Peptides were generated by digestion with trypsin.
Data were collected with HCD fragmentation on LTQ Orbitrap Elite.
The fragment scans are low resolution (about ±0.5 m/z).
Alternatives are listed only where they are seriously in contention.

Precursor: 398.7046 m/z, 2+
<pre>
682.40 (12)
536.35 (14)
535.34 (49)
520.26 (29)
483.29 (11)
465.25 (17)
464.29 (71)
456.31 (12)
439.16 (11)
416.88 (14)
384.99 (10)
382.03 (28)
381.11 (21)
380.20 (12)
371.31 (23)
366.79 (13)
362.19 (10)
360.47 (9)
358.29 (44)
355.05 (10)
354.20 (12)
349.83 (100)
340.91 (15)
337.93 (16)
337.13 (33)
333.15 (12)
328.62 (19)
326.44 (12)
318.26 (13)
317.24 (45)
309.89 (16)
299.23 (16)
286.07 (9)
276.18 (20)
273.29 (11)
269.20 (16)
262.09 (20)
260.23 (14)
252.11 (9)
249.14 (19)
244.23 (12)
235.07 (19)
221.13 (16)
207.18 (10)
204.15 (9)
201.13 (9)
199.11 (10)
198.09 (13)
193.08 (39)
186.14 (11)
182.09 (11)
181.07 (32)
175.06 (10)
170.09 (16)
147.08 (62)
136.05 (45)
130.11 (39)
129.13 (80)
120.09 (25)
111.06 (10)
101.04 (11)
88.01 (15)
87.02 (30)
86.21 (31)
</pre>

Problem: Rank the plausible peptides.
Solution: NM(+15.99)AFGLK (high)

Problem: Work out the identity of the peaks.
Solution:
- y_1, 147.08
- y_2, 260.23
- y_3, 317.24
- y_4, 464.29
- y_5, 535.34
- y_6, 682.40
- b_2, 262.09
- b_3, 333.15
- y_1-H2O, 129.13
- y_3-H2O, 299.23
- immonium L/I, 86.21
- immonium F, 120.09
- y_4 M+1, 465.25
- y_5 M+1, 536.35

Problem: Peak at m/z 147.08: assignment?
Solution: Assignment for m/z 147.08: y_1, i.e. the last residue (K), charge 1+.